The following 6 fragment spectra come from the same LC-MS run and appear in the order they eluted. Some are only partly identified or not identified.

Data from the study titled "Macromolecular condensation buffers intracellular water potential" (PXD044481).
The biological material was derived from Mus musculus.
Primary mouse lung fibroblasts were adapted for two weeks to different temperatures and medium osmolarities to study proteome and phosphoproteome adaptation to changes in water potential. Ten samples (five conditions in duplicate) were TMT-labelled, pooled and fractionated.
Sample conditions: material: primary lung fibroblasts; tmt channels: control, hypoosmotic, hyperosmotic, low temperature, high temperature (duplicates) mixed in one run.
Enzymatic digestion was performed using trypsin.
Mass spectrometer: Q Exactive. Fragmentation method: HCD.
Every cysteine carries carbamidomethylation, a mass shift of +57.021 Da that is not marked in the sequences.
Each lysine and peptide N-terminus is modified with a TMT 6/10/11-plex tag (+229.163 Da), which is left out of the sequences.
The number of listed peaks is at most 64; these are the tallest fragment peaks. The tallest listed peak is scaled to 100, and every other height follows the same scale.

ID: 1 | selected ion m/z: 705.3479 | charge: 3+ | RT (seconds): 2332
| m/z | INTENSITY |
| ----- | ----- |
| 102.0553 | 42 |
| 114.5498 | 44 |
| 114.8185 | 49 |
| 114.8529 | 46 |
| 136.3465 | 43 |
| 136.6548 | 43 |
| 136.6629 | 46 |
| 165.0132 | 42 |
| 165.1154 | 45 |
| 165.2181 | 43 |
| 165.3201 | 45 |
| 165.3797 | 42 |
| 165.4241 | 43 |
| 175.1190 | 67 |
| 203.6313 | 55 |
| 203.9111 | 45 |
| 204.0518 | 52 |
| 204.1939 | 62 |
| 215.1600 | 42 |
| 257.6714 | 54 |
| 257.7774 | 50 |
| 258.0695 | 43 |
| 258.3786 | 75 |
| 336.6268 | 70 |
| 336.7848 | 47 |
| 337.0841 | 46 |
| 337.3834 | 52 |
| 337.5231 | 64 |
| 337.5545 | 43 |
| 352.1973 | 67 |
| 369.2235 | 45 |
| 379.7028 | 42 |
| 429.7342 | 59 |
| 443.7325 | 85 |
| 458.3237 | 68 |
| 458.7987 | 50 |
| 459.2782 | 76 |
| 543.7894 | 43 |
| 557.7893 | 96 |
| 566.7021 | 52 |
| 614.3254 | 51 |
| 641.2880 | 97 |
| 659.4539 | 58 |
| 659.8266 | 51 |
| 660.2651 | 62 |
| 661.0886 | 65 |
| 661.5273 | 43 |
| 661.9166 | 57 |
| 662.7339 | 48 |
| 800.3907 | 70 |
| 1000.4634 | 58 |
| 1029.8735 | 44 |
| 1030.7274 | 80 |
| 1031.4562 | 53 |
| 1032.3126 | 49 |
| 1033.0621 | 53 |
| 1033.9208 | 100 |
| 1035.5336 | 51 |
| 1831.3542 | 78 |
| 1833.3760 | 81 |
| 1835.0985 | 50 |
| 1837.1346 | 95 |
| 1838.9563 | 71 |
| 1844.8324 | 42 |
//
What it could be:
1) RDQEQVEAEGESSAPPR (fairly confident)
Taxon: Mus musculus
Order not shown by the fragments: R1-E4, V6-E7, A8-E9, G10-E11, S12-A14
Peaks accounted for: 102.0553 is imm E, 175.1190 is y1, 352.1973 is y3-NH3, 369.2235 is y3, 379.7028 is b4(2+), 443.7325 is b5(2+), 557.7893 is b7(2+), 614.3254 is y6, 800.3907 is y8, 1000.4634 is y10

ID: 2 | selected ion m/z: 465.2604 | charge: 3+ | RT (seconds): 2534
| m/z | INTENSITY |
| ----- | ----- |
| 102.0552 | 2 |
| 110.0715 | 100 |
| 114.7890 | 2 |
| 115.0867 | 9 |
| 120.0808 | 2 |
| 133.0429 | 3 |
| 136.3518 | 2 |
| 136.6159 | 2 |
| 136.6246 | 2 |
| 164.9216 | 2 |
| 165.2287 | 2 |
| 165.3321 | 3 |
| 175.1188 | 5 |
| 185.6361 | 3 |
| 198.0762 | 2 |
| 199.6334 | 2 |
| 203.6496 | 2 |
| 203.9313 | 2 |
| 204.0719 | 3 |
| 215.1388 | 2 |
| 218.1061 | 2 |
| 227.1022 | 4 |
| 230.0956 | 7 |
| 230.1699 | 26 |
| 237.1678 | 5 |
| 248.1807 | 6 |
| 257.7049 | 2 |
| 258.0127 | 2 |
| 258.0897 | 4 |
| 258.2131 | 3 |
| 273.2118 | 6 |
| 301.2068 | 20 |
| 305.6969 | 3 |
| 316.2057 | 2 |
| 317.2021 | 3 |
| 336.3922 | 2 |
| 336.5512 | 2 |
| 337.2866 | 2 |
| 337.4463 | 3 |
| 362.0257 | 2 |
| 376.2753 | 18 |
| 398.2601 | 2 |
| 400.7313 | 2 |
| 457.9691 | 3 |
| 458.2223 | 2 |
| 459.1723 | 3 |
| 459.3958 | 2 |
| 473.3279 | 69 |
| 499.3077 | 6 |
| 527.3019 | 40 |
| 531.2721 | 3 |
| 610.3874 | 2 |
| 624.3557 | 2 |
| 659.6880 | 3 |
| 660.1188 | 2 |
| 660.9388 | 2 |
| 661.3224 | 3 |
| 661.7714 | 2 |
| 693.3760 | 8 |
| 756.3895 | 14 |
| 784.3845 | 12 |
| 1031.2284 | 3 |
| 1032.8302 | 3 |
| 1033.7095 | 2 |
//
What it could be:
1) APEPCHPK (confident)
Order not shown by the fragments: none
Peaks accounted for: 102.0552 is imm E, 110.0715 is imm H, 133.0429 is imm C(cam), 227.1022 is int PE, 230.0956 is int PC-CO, 230.1699 is intact tag, 237.1678 is y2(2+), 258.0897 is int PC, 273.2118 is a1, 301.2068 is b1, 305.6969 is y3(2+), 376.2753 is y1, 398.2601 is b2, 473.3279 is y2, 499.3077 is a3, 527.3019 is b3, 610.3874 is y3, 624.3557 is b4, 756.3895 is a5, 784.3845 is b5

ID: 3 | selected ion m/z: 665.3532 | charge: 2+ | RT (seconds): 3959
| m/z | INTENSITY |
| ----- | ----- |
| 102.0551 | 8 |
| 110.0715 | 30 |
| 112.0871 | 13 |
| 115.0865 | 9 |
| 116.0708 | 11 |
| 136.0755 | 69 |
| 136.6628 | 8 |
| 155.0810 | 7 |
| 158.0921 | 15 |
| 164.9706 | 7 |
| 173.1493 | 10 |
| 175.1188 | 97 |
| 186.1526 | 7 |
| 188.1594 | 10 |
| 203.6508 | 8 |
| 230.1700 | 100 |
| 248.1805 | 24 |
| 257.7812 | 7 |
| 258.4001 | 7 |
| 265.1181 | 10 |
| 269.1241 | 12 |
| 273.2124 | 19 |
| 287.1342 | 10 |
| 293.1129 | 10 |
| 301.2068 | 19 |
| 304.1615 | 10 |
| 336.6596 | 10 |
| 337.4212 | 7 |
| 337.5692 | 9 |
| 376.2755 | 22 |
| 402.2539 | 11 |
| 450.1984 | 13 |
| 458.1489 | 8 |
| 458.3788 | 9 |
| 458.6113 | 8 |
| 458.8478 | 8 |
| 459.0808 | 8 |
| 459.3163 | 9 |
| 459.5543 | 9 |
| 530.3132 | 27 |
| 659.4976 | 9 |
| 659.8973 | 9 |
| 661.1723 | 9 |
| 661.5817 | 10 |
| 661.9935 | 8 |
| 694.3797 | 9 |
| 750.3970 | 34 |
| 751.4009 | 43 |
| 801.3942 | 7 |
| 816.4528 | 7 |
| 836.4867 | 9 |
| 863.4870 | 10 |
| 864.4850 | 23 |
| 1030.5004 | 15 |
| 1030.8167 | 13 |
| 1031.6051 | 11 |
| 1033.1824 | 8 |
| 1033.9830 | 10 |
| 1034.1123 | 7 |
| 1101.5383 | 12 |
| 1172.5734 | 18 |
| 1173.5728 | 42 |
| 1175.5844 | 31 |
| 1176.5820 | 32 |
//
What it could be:
1) ATQYGIYER (confident)
Taxon: Mus musculus
Order not shown by the fragments: Y4-G5
Peaks accounted for: 102.0551 is imm E, 112.0871 is imm R-NH3, 136.0755 is imm Y, 158.0921 is y1-NH3, 175.1188 is y1, 230.1700 is intact tag, 273.2124 is a1, 287.1342 is y2-NH3, 301.2068 is b1, 304.1615 is y2, 402.2539 is b2, 450.1984 is y3-NH3, 530.3132 is b3, 750.3970 is b5, 863.4870 is b6

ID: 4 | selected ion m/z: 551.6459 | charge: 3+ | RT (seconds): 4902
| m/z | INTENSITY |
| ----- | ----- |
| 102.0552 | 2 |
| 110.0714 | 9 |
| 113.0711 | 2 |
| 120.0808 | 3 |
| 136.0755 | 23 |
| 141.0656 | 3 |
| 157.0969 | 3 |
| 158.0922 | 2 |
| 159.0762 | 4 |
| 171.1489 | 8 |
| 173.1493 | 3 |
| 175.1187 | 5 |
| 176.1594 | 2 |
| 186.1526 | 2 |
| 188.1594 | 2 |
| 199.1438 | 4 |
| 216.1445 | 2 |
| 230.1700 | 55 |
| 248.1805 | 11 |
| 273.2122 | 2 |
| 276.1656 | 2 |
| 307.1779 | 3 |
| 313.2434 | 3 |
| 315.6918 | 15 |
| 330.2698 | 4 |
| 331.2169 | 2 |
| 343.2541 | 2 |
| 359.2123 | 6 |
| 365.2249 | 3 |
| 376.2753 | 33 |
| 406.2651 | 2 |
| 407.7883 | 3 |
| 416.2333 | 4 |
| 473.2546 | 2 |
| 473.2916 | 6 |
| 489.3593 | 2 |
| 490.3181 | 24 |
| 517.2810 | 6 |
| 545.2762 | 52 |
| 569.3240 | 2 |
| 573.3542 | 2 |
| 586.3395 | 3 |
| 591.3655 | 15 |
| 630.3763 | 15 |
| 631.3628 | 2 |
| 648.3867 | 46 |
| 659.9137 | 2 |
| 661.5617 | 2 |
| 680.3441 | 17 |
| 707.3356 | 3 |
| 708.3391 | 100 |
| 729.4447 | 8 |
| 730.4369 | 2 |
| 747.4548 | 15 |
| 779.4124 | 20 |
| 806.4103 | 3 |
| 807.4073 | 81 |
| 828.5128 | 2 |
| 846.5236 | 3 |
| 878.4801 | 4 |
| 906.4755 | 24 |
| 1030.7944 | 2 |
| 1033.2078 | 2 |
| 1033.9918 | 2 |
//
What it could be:
1) EGEYVVVGTNK (confident)
Taxon: Mus musculus
Order not shown by the fragments: none
Peaks accounted for: 102.0552 is imm E, 136.0755 is imm Y, 141.0656 is int GT-H2O, 157.0969 is int VG, 159.0762 is int GT, 171.1489 is int VV-CO, 199.1438 is int VV, 230.1700 is intact tag, 315.6918 is y4-H2O(2+), 331.2169 is a1, 359.2123 is b1, 365.2249 is y5-H2O(2+), 376.2753 is y1, 416.2333 is b2, 490.3181 is y2, 517.2810 is a3, 545.2762 is b3, 573.3542 is y3-H2O, 591.3655 is y3, 630.3763 is y4-H2O, 631.3628 is y4-NH3, 648.3867 is y4, 680.3441 is a4, 708.3391 is b4, 729.4447 is y5-H2O, 747.4548 is y5, 779.4124 is a5, 807.4073 is b5, 828.5128 is y6-H2O, 846.5236 is y6, 878.4801 is a6, 906.4755 is b6

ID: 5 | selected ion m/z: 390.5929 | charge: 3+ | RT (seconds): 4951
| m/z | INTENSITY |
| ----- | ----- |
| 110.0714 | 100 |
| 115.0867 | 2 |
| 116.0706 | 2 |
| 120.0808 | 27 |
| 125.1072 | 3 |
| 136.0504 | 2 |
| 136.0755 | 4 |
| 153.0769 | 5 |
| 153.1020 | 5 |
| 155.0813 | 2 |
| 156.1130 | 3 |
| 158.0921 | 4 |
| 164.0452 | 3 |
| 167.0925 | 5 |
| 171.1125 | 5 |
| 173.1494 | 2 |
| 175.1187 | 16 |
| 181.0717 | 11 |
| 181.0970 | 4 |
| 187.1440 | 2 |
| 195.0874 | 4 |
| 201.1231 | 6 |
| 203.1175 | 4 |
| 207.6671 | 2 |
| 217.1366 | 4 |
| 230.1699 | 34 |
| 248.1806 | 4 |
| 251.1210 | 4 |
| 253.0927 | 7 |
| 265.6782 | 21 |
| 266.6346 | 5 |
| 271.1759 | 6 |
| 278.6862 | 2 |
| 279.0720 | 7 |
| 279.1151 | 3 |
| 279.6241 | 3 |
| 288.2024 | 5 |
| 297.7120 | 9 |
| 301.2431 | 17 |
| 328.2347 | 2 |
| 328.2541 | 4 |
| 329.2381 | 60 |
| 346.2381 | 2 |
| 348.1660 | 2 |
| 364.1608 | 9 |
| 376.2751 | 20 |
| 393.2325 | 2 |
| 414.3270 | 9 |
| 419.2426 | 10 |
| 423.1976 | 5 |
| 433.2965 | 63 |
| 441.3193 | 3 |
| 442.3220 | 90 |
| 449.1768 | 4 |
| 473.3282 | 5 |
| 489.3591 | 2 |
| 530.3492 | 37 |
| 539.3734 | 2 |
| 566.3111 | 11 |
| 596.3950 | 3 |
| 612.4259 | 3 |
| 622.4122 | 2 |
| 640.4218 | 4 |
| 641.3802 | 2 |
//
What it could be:
1) VIPTPGK (leaning)
2) VLPTPGK (doubtful)
The I/L forms fit the peaks equally well.
Peaks accounted for under the best match: 155.0813 is int PG, 230.1699 is intact tag, 265.6782 is y3(2+), 301.2431 is a1, 329.2381 is b1, 376.2751 is y1, 414.3270 is a2, 433.2965 is y2, 442.3220 is b2, 530.3492 is y3, 539.3734 is b3, 612.4259 is a4, 622.4122 is b4-H2O, 640.4218 is b4

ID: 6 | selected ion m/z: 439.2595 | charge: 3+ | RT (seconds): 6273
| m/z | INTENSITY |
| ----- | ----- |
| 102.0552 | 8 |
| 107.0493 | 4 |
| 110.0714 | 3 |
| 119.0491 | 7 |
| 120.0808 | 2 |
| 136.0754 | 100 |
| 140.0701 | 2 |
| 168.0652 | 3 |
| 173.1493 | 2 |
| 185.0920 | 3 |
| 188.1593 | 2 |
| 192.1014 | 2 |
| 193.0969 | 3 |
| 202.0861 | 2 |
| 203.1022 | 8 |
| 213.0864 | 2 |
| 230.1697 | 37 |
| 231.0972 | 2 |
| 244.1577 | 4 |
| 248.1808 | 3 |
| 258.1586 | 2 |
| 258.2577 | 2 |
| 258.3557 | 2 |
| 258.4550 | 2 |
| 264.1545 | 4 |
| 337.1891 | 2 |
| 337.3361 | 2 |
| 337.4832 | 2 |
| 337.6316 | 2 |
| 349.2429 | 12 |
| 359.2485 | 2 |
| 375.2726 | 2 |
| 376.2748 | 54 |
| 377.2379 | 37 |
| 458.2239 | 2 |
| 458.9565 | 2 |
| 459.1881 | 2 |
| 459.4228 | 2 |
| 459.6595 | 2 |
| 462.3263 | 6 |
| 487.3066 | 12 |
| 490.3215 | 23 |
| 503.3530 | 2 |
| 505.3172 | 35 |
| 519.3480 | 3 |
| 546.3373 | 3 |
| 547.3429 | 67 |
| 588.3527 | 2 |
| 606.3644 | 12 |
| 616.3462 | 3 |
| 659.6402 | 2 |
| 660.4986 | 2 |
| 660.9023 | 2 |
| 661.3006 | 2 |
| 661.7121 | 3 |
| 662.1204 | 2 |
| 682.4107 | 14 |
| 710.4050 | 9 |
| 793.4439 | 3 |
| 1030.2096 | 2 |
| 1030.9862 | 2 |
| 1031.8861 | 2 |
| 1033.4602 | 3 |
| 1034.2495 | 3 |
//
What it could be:
1) FLGYTEK (confident)
Taxon: Mus musculus
Order not shown by the fragments: none
Peaks accounted for: 102.0552 is imm E, 120.0808 is imm F, 136.0754 is imm Y, 203.1022 is int TE-CO, 213.0864 is int TE-H2O, 230.1697 is intact tag, 231.0972 is int TE, 244.1577 is y2-H2O(2+), 349.2429 is a1, 359.2485 is y1-NH3, 376.2748 is y1, 377.2379 is b1, 462.3263 is a2, 487.3066 is y2-H2O, 490.3215 is b2, 505.3172 is y2, 519.3480 is a3, 547.3429 is b3, 588.3527 is y3-H2O, 606.3644 is y3, 682.4107 is a4, 710.4050 is b4, 793.4439 is b5-H2O